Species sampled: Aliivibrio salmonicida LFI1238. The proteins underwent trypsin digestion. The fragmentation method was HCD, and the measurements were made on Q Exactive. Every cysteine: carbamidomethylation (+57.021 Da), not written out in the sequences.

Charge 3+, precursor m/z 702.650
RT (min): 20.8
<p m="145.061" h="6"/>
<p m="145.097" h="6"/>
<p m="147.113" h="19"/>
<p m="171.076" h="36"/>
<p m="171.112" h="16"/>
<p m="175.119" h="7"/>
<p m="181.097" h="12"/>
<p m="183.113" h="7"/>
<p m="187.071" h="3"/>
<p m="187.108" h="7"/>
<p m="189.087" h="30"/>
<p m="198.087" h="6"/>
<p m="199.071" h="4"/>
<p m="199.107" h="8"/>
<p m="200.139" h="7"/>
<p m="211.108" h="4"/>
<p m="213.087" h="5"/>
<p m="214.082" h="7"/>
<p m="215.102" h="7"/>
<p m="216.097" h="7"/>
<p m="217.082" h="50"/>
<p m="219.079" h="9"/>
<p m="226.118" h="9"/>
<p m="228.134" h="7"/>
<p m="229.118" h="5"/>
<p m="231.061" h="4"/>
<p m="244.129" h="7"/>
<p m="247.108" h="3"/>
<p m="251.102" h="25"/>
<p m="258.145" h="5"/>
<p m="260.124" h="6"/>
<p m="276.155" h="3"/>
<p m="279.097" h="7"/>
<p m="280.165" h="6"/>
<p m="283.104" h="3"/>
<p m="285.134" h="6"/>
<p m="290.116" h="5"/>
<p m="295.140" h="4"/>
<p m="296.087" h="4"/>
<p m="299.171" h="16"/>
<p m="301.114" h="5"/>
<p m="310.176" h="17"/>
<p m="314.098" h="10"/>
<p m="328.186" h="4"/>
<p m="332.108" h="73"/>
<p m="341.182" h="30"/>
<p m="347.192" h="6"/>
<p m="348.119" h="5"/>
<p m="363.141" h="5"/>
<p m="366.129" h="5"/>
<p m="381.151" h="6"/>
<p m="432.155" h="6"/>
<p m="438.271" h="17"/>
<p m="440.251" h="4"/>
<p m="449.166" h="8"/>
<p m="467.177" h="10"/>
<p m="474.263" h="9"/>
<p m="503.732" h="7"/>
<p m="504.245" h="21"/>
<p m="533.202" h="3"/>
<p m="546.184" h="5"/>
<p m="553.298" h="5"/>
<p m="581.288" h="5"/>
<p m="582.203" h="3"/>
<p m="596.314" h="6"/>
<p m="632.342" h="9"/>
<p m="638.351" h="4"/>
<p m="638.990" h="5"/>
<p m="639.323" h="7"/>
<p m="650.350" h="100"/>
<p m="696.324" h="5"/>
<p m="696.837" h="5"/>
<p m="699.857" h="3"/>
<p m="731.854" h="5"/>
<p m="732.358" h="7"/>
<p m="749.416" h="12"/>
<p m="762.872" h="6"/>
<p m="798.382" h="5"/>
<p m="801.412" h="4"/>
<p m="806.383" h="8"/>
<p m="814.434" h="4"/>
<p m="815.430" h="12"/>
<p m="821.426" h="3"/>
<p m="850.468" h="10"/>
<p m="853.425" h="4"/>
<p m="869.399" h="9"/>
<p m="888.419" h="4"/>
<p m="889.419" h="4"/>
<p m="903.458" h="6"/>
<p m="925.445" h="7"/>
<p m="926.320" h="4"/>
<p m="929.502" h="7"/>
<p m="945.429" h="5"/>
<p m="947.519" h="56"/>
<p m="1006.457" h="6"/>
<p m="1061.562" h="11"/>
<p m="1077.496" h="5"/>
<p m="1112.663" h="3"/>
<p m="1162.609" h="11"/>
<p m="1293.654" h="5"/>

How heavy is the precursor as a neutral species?
2104.928 Da; that is (m/z − 1.00728) times 3.

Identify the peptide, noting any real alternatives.
TDDYSGSSMTNPTVPDKYK (0.99)

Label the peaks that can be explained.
[(147.113, "y1+"), (310.176, "y2+"), (438.271, "y3+"), (553.298, "y4+"), (650.350, "y5+"), (749.416, "y6+"), (850.468, "y7+"), (947.519, "y8+"), (474.263, "y8++"), (1061.562, "y9+"), (1162.609, "y10+"), (1293.654, "y11+"), (762.872, "y14++"), (806.383, "y15++"), (945.429, "y17++"), (217.082, "b2+"), (332.108, "b3+"), (582.203, "b5+"), (632.342, "y5-H2O+"), (929.502, "y8-H2O+"), (199.071, "b2-H2O+"), (314.098, "b3-H2O+"), (926.320, "b9-H2O+"), (189.087, "a2+"), (145.061, "internal SG"), (171.112, "internal PT-CO"), (181.097, "internal PT-H2O"), (198.087, "internal TN-H2O"), (199.107, "internal PT"), (213.087, "internal PD"), (216.097, "internal TN"), (219.079, "internal SM"), (231.061, "internal DD"), (244.129, "internal DK"), (251.102, "internal YS"), (279.097, "internal DY"), (341.182, "internal PDK"), (348.119, "internal DYS-H2O"), (366.129, "internal DYS"), (440.251, "internal VPDK"), (504.245, "internal PDKY"), (638.351, "internal PTVPDK")]

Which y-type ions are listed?
y1, y2, y3, y4, y5, y6, y7, y8, y9, y10, y11, y14, y15 and y17.

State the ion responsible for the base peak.
The identity of the m/z 650.350 peak is y5+: the last 5 residues (PDKYK), charge 1+.

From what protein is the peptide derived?
Chloramphenicol acetyltransferase (VSAL_II0206, B6EQI7), residues 92 to 110.

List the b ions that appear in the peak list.
b2, b3 and b5.